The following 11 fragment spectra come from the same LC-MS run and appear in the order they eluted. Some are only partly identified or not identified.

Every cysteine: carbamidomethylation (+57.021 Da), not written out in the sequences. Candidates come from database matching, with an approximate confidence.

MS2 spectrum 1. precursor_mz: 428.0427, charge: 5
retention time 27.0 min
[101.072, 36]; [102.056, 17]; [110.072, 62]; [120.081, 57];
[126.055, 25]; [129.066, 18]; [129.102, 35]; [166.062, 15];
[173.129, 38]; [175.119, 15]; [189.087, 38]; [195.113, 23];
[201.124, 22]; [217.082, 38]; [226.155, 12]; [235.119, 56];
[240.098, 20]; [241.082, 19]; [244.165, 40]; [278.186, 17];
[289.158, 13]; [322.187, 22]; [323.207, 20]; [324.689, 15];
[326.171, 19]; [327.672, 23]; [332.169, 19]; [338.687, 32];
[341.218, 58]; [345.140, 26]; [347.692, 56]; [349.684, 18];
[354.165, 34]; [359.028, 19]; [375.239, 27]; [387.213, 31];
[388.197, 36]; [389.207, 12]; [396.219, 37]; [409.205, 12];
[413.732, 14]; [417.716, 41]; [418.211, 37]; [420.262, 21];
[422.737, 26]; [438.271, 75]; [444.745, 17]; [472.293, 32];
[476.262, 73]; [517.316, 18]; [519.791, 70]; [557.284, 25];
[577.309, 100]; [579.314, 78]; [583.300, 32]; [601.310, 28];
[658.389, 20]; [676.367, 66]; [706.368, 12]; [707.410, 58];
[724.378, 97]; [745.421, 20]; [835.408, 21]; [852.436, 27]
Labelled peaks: y2 +PK 244.165 | y3 +P 341.218 | y4 +P 438.271 | y7 +PAT 707.410 | y8 2+ +H 422.737 | y10 2+ +PP 519.791 | b6 2+ 347.692 | b7 2+ +P 396.219 | b8 2+ +P 444.745 | y1-H2O 129.102 | y2-H2O 226.155 | y3-H2O 323.207 | y4-H2O 420.262 | y8-H2O 2+ 413.732 | b2-H2O 241.082 | b3-H2O 354.165 | b5-H2O 579.314 | b6-H2O 676.367 | b6-H2O 2+ 338.687 | b7-H2O 2+ 387.213 | a1 102.056 | int PPH 332.169 | int PPHPAT 601.310 | immonium H 110.072
Proposed peptide: EEIKPPPPPLPPHPATPPPK
ID confidence: very likely
Chemical formula: C102H158N24O26; Bond coverage: 9 of 19; Precursor neutral mass: 2135.177 Da

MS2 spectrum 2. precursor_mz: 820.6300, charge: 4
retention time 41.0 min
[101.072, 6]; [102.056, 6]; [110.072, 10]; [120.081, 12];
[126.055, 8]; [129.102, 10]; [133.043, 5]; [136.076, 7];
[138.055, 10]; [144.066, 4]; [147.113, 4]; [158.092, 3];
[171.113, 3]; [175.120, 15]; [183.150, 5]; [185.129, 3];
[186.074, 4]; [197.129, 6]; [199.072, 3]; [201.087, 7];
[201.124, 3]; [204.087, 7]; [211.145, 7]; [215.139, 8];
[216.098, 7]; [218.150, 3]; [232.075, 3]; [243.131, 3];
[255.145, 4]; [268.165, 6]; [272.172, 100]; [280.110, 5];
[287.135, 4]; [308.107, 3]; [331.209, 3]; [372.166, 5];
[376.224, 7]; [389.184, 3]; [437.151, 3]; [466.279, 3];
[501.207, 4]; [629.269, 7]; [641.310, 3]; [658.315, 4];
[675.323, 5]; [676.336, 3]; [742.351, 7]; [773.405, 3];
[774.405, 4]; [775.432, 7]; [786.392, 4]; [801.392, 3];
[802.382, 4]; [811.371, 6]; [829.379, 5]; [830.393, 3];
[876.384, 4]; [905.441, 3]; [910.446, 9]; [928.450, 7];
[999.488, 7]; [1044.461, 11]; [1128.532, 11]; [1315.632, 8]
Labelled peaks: y1 +R 175.120 | y2 +P 272.172 | y5 +KCD 675.323 | y7 +MV 905.441 | y11 1315.632 | y11 2+ 658.315 | y14 2+ +CFE 876.384 | b3 +AYH 372.166 | b4 +E 501.207 | b5 +Q 629.269 | b6 +L 742.351 | b7 +S 829.379 | b8 +V 928.450 | b9 +A 999.488 | b10 +E 1128.532 | y1-NH3 158.092 | y2-NH3 255.145 | b7-H2O 811.371 | b8-H2O 910.446 | a7 801.392 | int VA 171.113 | int IT-H2O 197.129 | int AE 201.087 | int LS 201.124 | int IT 215.139 | int TN 216.098 | int AC 232.075 | int CF-CO 280.110 | int TNA 287.135 | int CF 308.107 | int CFE 437.151 | int PANQMV 641.310 | immonium Q 101.072 | immonium E 102.056 | immonium H 110.072 | immonium F 120.081 | immonium C(cam) 133.043 | immonium Y 136.076
Proposed peptide: AYHEQLSVAEITNACFEPANQMVKCDPR selected as M+1
ID confidence: toss-up
Other possibilities: AYHEQLSVAEITN(+0.98)ACFEPANQMVKCDPR (long shot)
A deamidated peptide is hard to tell from a heavier isotope of the unmodified one.
Precursor neutral mass: 3278.491 Da (M+1 peak)

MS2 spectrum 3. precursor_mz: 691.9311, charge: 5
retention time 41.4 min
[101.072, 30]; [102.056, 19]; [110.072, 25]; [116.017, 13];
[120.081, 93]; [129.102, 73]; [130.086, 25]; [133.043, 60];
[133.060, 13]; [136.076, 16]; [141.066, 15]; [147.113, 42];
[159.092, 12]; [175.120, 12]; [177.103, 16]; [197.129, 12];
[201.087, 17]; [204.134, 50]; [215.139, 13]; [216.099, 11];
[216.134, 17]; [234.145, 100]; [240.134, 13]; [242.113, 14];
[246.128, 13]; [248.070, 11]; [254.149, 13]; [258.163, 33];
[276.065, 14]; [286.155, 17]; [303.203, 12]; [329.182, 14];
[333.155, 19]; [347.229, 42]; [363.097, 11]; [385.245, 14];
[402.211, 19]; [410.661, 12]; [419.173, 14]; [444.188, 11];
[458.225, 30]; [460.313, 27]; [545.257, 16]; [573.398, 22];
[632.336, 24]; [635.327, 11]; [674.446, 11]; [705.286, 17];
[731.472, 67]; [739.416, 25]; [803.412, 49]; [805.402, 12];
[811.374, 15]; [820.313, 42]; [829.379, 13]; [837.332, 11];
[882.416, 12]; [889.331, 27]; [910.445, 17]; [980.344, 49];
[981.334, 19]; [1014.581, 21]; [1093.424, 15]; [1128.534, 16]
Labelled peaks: y1 +K 147.113 | y2 +S 234.145 | y3 +L 347.229 | y4 +L 460.313 | y5 +L 573.398 | y6 +T 674.446 | y7 +G 731.472 | b3 +KEA 329.182 | b4 +E 458.225 | b5 +S 545.257 | b6 +C 705.286 | b7 +D 820.313 | b7 2+ 410.661 | b8 +C 980.344 | b9 +L 1093.424 | y1-H2O 129.102 | y1-NH3 130.086 | y2-H2O 216.134 | b2-H2O 240.134 | int LT-H2O 197.129 | int EA 201.087 | int LT 215.139 | int GGT 216.099 | int SC 248.070 | int CD 276.065 | int QGF 333.155 | int SCD 363.097 | int GTLL 385.245 | immonium Q 101.072 | immonium E 102.056 | immonium H 110.072 | immonium F 120.081 | immonium C(cam) 133.043
Proposed peptide: KEAESCDCLQGFQLTHSLGGGTGSGM(+15.99)GTLLLSK
ID confidence: toss-up
Other possibilities: KEAESCDCLQGFQLTHSLGGGTGSGM(+15.99)GTLLISK (toss-up)
These differ only by I and L, which have the same mass.
Precursor neutral mass: 3454.619 Da

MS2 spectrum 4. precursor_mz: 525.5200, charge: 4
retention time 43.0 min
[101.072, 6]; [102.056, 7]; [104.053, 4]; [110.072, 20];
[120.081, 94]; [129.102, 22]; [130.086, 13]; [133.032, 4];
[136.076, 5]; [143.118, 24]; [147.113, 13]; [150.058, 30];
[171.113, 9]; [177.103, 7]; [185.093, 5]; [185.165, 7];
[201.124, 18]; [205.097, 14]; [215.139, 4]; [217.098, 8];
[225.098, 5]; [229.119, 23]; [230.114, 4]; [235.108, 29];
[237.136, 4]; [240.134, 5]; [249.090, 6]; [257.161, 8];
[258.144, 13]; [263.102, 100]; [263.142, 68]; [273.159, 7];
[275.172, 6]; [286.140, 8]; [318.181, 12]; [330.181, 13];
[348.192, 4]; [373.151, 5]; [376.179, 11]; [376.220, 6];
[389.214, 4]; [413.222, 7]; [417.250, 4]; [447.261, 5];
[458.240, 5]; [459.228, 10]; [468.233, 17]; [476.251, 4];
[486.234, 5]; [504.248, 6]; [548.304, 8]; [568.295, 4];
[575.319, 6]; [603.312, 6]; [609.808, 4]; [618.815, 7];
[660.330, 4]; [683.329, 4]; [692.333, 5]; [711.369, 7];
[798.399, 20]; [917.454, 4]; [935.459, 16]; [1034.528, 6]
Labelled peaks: y1 +K 147.113 | y2 +Q 275.172 | y3 +T 376.220 | y4 +A 447.261 | y5 +T 548.304 | y6 +Y 711.369 | y7 +S 798.399 | y8 +H 935.459 | y8 2+ 468.233 | y9 +V 1034.528 | y10 2+ +T 568.295 | y11 2+ +T 618.815 | y12 2+ +M(+15.99) 692.333 | b2 +FG 205.097 | b3 +I 318.181 | b4 +V 417.250 | b6 +EG 603.312 | y1-H2O 129.102 | y1-NH3 130.086 | y2-H2O 257.161 | y2-NH3 258.144 | y8-H2O 917.454 | y8-H2O 2+ 459.228 | y11-H2O 2+ 609.808 | y12-CH4SO 2+ 660.330 | y12-H2O 2+ 683.329 | a2 177.103 | a6 575.319 | int GI-CO 143.118 | int GI 171.113 | int TV 201.124 | int HS 225.098 | int VE 229.119 | int TQ 230.114 | int VH 237.136 | int M(+15.99)T 249.090 | int VEG 286.140 | immonium Q 101.072 | immonium E 102.056 | immonium M 104.053 | immonium H 110.072 | immonium F 120.081 | immonium Y 136.076
Proposed peptide: FGIVEGLM(+15.99)TTVHSYTATQK
ID confidence: near certain
Chemical formula: C93H147N23O30S; Bond coverage: 16 of 18; Precursor neutral mass: 2098.051 Da

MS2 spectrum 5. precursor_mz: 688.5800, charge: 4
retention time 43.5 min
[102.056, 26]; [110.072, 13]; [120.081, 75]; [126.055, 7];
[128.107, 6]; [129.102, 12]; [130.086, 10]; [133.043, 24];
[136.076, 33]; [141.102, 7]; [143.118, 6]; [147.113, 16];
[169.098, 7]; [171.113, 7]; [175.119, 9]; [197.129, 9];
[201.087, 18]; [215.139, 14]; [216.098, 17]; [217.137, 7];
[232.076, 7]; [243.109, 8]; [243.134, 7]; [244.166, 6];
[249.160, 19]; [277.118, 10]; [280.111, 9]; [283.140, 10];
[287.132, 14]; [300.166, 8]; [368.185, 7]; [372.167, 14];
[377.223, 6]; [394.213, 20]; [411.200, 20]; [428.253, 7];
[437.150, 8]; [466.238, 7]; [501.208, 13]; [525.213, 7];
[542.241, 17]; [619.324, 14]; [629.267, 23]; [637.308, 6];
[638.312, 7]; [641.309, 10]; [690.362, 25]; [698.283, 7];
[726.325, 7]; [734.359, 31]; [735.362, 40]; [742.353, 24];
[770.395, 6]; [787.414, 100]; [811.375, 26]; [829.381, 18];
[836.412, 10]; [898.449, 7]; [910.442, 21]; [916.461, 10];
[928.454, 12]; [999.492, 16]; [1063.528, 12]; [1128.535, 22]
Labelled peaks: y1 +K 147.113 | y3 +MV 377.223 | y5 +NQ 619.324 | y6 +A 690.362 | y7 +P 787.414 | y7 2+ 394.213 | y8 +E 916.461 | y9 +F 1063.528 | b3 +AYH 372.167 | b4 +E 501.208 | b5 +Q 629.267 | b6 +L 742.353 | b7 +S 829.381 | b8 +V 928.454 | b9 +A 999.492 | b10 +E 1128.535 | y1-H2O 129.102 | y1-NH3 130.086 | y7-NH3 770.395 | y8-H2O 898.449 | b7-H2O 811.375 | b8-H2O 910.442 | int PA-CO 141.102 | int VA-CO 143.118 | int PA 169.098 | int VA 171.113 | int IT-H2O 197.129 | int AE 201.087 | int IT 215.139 | int TN 216.098 | int AC 232.076 | int NQ 243.109 | int EI 243.134 | int FE 277.118 | int PAN 283.140 | int PANQ 411.200 | int QLSV 428.253 | int CFE 437.150 | int PANQM 542.241 | int PANQMV 641.309 | immonium E 102.056 | immonium H 110.072 | immonium F 120.081 | immonium C(cam) 133.043 | immonium Y 136.076
Proposed peptide: AYHEQLSVAEITNACFEPANQMVK selected as M+1
ID confidence: very likely
Chemical formula: C119H184N32O39S2; Bond coverage: 15 of 23; Precursor neutral mass: 2750.291 Da (M+1 peak)

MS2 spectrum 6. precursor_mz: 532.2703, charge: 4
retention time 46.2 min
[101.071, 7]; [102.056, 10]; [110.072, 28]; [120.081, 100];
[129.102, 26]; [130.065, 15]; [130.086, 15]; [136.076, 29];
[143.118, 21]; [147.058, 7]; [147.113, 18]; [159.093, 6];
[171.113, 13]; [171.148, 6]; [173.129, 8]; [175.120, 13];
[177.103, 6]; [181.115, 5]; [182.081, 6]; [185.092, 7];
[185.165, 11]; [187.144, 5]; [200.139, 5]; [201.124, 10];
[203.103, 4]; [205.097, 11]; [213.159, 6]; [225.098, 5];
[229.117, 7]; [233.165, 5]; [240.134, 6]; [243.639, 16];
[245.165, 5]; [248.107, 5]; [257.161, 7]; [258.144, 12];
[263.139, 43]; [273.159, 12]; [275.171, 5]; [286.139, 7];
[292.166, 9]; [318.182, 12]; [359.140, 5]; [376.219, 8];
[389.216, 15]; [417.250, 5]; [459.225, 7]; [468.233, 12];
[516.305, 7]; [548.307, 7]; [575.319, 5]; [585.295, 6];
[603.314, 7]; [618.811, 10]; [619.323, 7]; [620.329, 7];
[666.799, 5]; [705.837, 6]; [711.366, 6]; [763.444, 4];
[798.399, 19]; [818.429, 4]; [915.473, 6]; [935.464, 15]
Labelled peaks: y1 +K 147.113 | y2 +Q 275.171 | y3 +T 376.219 | y5 +TA 548.307 | y6 +Y 711.366 | y7 +S 798.399 | y8 +H 935.464 | y8 2+ 468.233 | y11 2+ +TTV 618.811 | b2 +(+43.01)-FG 248.107 | y1-H2O 129.102 | y1-NH3 130.086 | y2-H2O 257.161 | y2-NH3 258.144 | y8-H2O 2+ 459.225 | int GI-CO 143.118 | int GI 171.113 | int TV-CO 173.129 | int TT-H2O 185.092 | int IV-CO 185.165 | int TV 201.124 | int TT 203.103 | int IV 213.159 | int HS 225.098 | int VE 229.117 | int VEG 286.139 | immonium Q 101.071 | immonium E 102.056 | immonium H 110.072 | immonium F 120.081 | immonium Y 136.076
Proposed peptide: (+43.01)-FGIVEGLMTTVHSYTATQK
ID confidence: near certain
Chemical formula: C94H148N24O30S; Bond coverage: 9 of 18; Precursor neutral mass: 2125.052 Da

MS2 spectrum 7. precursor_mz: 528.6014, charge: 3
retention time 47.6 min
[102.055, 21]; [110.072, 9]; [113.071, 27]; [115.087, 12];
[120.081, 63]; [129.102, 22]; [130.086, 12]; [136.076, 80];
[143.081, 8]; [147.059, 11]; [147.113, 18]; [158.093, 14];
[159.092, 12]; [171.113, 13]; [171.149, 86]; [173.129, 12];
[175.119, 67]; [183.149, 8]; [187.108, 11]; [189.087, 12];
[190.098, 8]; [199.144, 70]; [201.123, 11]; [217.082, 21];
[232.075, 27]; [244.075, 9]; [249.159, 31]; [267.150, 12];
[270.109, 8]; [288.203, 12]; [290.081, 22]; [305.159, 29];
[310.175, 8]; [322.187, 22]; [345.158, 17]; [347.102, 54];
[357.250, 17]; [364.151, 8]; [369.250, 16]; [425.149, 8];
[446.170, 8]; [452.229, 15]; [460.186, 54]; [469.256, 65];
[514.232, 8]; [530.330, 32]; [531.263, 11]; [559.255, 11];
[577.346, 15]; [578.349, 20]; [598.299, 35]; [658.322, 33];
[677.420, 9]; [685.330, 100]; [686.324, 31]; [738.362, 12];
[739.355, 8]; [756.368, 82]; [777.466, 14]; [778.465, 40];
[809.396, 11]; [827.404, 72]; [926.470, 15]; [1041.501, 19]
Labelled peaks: y1 +R 175.119 | y2 +F 322.187 | y3 +F 469.256 | y4 +E 598.299 | y5 +S 685.330 | y6 +A 756.368 | y7 +A 827.404 | y8 +V 926.470 | y9 +D 1041.501 | b1 +(+43.01)-V 143.081 | b6 658.322 | y1-NH3 158.093 | y2-NH3 305.159 | y3-NH3 452.229 | y6-H2O 738.362 | y7-H2O 809.396 | a1 115.087 | int IG 171.113 | int SE-CO 189.087 | int SE 217.082 | int SEF 364.151 | immonium E 102.055 | immonium F 120.081
Proposed peptide: (+43.01)-VVIGMDVAASEFFR
ID confidence: near certain
Chemical formula: C71H110N18O21S; Bond coverage: 10 of 13; Precursor neutral mass: 1582.782 Da

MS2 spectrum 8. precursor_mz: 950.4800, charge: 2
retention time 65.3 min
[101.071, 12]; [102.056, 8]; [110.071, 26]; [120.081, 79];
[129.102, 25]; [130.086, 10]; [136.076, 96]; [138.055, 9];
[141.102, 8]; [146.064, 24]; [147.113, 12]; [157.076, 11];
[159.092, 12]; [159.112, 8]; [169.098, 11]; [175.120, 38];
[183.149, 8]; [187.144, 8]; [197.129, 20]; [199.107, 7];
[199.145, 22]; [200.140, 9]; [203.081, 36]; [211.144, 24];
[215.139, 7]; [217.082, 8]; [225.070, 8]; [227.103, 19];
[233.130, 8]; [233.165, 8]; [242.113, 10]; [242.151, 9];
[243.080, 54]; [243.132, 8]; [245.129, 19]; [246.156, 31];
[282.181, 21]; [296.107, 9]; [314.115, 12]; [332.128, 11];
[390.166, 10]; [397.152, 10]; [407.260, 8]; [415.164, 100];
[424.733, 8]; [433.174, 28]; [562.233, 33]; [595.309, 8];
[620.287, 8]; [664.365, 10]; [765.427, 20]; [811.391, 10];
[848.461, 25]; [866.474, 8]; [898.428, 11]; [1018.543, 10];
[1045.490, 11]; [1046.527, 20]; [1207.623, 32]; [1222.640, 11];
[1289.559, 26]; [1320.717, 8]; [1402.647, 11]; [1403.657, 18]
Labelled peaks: y1 +K 147.113 | y3 +LF 407.260 | y5 +QE 664.365 | y11 1207.623 | y12 +I 1320.717 | b3 +(+42.01)-MAS 332.128 | b4 +T 433.174 | y1-H2O 129.102 | y1-NH3 130.086 | y9-H2O 1018.543 | y11-H2O 2+ 595.309 | b3-H2O 314.115 | b4-H2O 415.164 | b5-H2O 562.233 | a1 146.064 | immonium Q 101.071 | immonium E 102.056 | immonium F 120.081
Proposed peptide: (+42.01)-MASTFIGNSTAIQELFK
ID confidence: very likely
Chemical formula: C85H134N20O27S; Bond coverage: 7 of 16; Precursor neutral mass: 1898.945 Da

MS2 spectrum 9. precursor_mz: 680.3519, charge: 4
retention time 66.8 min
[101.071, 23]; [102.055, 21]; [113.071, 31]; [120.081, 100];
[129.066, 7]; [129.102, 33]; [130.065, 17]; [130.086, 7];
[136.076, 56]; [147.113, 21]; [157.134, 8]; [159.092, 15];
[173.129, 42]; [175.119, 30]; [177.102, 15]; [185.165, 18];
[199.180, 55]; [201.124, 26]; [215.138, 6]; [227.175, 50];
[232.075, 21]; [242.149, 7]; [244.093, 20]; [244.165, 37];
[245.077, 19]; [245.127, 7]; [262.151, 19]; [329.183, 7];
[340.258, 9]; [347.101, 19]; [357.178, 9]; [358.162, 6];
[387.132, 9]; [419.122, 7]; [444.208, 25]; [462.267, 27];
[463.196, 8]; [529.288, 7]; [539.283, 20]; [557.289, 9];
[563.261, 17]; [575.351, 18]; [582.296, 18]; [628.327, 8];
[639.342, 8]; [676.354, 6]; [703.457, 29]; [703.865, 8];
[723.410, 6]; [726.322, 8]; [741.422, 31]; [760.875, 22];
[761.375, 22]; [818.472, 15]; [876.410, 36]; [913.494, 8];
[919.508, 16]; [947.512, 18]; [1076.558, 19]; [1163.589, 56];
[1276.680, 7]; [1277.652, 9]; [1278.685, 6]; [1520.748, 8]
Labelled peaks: y1 +R 175.119 | y2 +S 262.151 | y4 +TV 462.267 | y5 +L 575.351 | y7 +DK 818.472 | y8 +E 947.512 | y9 +E 1076.558 | y10 +S 1163.589 | y10 2+ 582.296 | y11 +L 1276.680 | y13 +DE 1520.748 | y13 2+ 760.875 | y2-NH3 245.127 | int LQD 357.178 | int DEL 358.162 | immonium Q 101.071 | immonium E 102.055 | y13 2+ isotope 761.375
Proposed peptide: (+43.01)-SLQDIIAILGMDELSEEDKLTVSR
ID confidence: very likely
Chemical formula: C115H196N30O43S; Bond coverage: 10 of 23; Precursor neutral mass: 2717.378 Da

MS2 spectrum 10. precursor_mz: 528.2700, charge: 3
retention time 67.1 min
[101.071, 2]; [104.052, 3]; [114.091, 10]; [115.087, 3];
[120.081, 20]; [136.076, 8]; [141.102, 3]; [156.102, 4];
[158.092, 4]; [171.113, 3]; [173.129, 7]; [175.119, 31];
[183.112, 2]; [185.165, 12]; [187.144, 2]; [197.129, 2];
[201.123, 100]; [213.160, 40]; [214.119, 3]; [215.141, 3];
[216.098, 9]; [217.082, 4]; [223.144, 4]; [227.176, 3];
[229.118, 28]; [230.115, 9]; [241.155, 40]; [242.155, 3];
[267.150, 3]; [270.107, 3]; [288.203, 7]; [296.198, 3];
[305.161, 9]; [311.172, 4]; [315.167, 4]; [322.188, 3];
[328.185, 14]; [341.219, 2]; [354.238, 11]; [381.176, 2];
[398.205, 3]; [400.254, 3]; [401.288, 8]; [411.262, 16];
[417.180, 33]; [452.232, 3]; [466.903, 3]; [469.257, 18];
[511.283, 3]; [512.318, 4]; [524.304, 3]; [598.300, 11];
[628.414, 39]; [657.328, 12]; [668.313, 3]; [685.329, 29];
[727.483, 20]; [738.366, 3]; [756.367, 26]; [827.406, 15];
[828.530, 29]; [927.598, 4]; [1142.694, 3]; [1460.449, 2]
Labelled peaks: y1 +R 175.119 | y2 +F 322.188 | y3 +F 469.257 | y4 +E 598.300 | y5 +S 685.329 | y6 +A 756.367 | y7 +A 827.406 | b2 +(+42.01)-VV 241.155 | b3 +I 354.238 | b4 +G 411.262 | b6 +MD 657.328 | y1-NH3 158.092 | y2-NH3 305.161 | y3-NH3 452.232 | b2-H2O 223.144 | a1 114.091 | a2 213.160 | int IG 171.113 | int SE 217.082 | int AAS 230.115 | int IGMD 417.180 | immonium M 104.052 | immonium F 120.081
Proposed peptide: (+42.01)-VVIGMDVAASEFFR
ID confidence: near certain
Chemical formula: C72H111N17O21S; Bond coverage: 11 of 13; Precursor neutral mass: 1581.788 Da

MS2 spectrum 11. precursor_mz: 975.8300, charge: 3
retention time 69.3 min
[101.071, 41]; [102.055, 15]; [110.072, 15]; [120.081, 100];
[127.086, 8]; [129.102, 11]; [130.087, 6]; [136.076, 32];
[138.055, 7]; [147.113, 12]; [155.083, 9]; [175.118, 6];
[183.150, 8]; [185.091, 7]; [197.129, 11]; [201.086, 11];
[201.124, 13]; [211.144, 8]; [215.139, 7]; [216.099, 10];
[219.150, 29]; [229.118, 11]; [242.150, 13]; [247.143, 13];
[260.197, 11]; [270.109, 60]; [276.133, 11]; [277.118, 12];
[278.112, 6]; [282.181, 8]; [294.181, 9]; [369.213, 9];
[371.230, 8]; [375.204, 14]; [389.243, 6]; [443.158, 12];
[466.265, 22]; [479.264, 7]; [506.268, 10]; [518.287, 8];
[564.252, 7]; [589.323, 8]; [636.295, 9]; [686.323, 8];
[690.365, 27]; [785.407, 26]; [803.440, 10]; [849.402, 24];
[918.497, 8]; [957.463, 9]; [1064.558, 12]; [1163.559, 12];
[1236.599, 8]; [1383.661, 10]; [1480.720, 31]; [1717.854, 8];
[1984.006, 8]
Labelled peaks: y1 +K 147.113 | y2 +I 260.197 | y3 +E 389.243 | y4 +E 518.287 | y5 +A 589.323 | y6 +T 690.365 | y7 +L 803.440 | y9 +FN 1064.558 | y12 +GDF 1383.661 | y13 +P 1480.720 | b2 +VF 247.143 | b3 +Q 375.204 | y1-H2O 129.102 | y1-NH3 130.087 | y3-H2O 371.230 | a2 219.150 | int PGD 270.109 | int PLA 282.181 | int SPLA 369.213 | int PSPLA 466.265 | immonium Q 101.071 | immonium E 102.055 | immonium F 120.081
Proposed peptide: VFQPSPLASQFELPGDFFNLTAEEIK selected as M+1
ID confidence: very likely
Chemical formula: C137H202N30O41; Bond coverage: 12 of 25; Precursor neutral mass: 2924.468 Da (M+1 peak)

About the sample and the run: The origin of the sample is Homo sapiens. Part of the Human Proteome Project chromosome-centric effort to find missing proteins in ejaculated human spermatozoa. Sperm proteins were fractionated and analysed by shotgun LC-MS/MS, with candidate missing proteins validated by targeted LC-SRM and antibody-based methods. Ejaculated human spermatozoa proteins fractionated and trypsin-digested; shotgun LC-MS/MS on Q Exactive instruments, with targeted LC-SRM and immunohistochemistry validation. Recorded for this sample: material: ejaculated spermatozoa. Enzyme used for proteolysis: trypsin. For these spectra the fragmentation method was HCD.